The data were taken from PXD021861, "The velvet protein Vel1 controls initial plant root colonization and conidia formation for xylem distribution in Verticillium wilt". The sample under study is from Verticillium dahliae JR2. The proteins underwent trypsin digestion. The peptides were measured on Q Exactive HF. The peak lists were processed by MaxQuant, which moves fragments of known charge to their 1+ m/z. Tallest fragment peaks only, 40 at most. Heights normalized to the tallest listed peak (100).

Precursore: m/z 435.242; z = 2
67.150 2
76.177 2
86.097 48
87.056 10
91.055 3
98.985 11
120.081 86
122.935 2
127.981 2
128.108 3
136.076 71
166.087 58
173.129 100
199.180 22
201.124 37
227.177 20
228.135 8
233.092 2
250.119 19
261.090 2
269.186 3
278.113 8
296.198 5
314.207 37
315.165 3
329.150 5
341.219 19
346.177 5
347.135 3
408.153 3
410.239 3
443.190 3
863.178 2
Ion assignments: 86.097: imm L/I, 87.056: imm N, 120.081: imm F, 136.076: imm Y, 166.087: y(1), 173.129: a(2), 199.180: internal-IL-CO, 201.124: b(2), 227.177: internal-IL, 228.135: internal-LN, 250.119: internal-NY-CO, 278.113: internal-NY, 296.198: b(3)-H2O, 314.207: b(3), 329.150: y(2), 341.219: internal-LLN, 443.190: y(3)
Interpretation: SILLNYF (prob. 95%)
Elemental formula: C43H64N8O11
Matched intensity: 92%
Protein's organism: Verticillium dahliae
Precursor neutral mass: 868.469 Da